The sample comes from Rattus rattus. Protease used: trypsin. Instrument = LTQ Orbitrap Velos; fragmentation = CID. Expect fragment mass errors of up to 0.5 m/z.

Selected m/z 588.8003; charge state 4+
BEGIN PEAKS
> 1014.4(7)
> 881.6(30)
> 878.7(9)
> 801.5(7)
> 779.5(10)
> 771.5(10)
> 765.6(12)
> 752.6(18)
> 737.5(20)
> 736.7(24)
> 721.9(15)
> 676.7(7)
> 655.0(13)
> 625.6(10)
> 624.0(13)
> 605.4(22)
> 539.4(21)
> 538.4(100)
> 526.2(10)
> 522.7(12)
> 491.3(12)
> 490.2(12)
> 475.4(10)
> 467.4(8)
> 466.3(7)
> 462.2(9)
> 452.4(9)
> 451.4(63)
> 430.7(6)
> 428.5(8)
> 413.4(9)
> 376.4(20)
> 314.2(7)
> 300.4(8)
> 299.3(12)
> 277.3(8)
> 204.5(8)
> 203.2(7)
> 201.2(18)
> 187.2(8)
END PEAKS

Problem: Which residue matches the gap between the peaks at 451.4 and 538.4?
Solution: Gap of 87.0 observed, consistent with residue mass 87.0 for serine (S).

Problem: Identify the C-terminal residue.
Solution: K (lysine).

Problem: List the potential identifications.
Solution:
1. [+304.2054]-ADNFEYSDPVDGSISK[+304.2054] (confidence 99%)

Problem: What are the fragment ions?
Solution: 376.4 b1, 451.4 y1, 452.4 y1 M+1, 538.4 y2, 539.4 y2 M+1, 605.4 b3, 624.0 b8++, 655.0 y10++, 721.9 b10++, 736.7 y11++, 752.6 b4, 779.5 b11++, 881.6 b5

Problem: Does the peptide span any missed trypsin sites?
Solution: Missed sites: 0.

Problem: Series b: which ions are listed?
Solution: b1, b3, b4, b5, b8, b10 and b11.